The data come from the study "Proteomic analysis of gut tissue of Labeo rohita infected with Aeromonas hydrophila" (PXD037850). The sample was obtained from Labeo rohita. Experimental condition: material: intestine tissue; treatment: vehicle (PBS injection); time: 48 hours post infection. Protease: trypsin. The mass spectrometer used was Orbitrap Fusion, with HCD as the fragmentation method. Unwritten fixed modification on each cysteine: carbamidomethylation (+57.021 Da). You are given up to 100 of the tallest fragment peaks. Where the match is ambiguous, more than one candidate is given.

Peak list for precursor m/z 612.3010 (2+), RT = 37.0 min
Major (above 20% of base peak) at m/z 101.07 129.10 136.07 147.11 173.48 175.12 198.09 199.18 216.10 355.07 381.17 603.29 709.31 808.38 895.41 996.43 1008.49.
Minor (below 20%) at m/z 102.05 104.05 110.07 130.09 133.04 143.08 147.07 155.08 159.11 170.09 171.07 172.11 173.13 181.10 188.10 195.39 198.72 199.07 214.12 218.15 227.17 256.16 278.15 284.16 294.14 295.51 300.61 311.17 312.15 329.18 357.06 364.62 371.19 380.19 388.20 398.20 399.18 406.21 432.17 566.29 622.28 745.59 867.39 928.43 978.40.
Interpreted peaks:
* 147.11 = y1 +K
* 278.15 = y2 +M
* 406.21 = y3 +Q
* 622.28 = y5 +SE
* 709.31 = y6 +S
* 808.38 = y7 +V
* 895.41 = y8 +S
* 1008.49 = y9 +I
* 216.10 = b2 +QS
* 329.18 = b3 +I
* 129.10 = y1-H2O
* 130.09 = y1-NH3
* 388.20 = y3-H2O
* 198.09 = b2-H2O
* 199.07 = b2-NH3
* 311.17 = b3-H2O
* 312.15 = b3-NH3
* 398.20 = b4-H2O
* 399.18 = b4-NH3
* 928.43 = b9-H2O
* 101.07 = a1
* 188.10 = a2
* 603.29 = prec-H2O++
* 432.17 = int(SSEQ)
* 102.05 = immonium E
* 104.05 = immonium M
First choice: QSISVSSEQMK
Reliability: very strong
Calculated monoisotopic mass: 1222.5864 Da; Mass error: +0.9 ppm; Bonds covered: 8 of 10; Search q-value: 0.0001; Neutral mass: 1222.587 Da; Order not fixed by the main ion series: Q1-S2, S7-E8